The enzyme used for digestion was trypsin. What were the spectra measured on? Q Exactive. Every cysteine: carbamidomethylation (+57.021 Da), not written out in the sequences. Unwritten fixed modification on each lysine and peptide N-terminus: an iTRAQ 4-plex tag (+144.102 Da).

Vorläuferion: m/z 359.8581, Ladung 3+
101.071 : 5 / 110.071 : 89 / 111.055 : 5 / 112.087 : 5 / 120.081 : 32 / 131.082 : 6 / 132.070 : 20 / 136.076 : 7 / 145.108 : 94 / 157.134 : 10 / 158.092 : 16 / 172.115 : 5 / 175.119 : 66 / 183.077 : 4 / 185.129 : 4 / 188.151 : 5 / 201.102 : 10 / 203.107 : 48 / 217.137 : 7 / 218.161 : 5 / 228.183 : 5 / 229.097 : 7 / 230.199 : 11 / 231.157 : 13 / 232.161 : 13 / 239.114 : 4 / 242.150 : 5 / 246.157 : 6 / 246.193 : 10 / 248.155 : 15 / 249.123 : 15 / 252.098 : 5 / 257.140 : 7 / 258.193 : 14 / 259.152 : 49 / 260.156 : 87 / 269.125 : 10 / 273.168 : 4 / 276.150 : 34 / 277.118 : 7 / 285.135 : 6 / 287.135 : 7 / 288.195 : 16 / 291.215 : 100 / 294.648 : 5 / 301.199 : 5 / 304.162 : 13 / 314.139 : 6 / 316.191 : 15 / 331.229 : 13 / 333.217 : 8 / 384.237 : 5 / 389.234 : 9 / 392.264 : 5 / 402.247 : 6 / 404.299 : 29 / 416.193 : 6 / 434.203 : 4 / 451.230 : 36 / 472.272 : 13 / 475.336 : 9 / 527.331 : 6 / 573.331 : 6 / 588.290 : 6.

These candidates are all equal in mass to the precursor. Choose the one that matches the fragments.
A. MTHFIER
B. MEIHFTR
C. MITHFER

(C)

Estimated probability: 99%
Explained peaks: 110.071 [Imm-H], 112.087 [Imm-R-NH3], 120.081 [Imm-F], 145.108 [cleaved tag], 158.092 [y1-NH3], 175.119 [y1], 248.155 [a1], 276.150 [b1], 287.135 [y2-NH3], 294.648 [y4^2], 304.162 [y2], 389.234 [b2], 434.203 [y3-NH3], 451.230 [y3], 472.272 [b3-H2O], 588.290 [y4]